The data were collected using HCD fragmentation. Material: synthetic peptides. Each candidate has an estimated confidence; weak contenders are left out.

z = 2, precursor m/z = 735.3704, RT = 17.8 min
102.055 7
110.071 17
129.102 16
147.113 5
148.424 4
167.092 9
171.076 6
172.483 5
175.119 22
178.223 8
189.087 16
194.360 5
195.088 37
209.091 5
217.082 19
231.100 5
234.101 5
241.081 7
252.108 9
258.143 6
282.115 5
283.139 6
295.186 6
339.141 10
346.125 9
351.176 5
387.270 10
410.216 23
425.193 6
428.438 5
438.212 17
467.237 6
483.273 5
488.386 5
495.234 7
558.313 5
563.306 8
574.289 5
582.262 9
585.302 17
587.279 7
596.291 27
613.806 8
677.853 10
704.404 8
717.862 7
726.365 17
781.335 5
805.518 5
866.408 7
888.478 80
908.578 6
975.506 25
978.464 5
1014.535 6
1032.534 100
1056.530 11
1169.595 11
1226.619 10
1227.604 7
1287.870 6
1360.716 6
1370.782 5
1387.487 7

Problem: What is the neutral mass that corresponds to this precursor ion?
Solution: First m/z − 1.00728, then × 2: 1468.726 Da.

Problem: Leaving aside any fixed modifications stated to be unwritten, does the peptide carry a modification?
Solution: None to report.

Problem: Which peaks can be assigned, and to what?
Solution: 102.055 immonium E; 110.071 immonium H; 167.092 int(GH-28); 171.076 int(ST-18); 175.119 y1; 189.087 int(ST); 195.088 int(GH); 217.082 int(SE); 252.108 int(GHG); 283.139 b3-18; 339.141 int(GHGS); 387.270 y3; 410.216 a4; 425.193 b9-18^2+; 438.212 b4; 467.237 a5; 495.234 b5; 582.262 b6; 585.302 y11^2+; 613.806 y12^2+; 677.853 y13^2+; 704.404 y6; 726.365 parent-18^2+; 888.478 y8; 975.506 y9; 1014.535 y10-18; 1032.534 y10; 1169.595 y11; 1226.619 y12

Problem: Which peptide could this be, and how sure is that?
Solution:
1. DKGHGSPSTSEVLR (prob. 99%)

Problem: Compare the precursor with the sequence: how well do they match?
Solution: theoretical_mz=735.3708; error=-0.5 ppm.

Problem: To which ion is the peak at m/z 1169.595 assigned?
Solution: m/z 1169.595 is due to y11, that is, the last 11 residues (HGSPSTSEVLR), charge 1+.

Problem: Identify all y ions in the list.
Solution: y1, y3, y6, y8, y9, y10, y11, y12 and y13.

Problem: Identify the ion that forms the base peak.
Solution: At m/z 1032.534 the ion is y10, which denotes the last 10 residues (GSPSTSEVLR), charge 1+.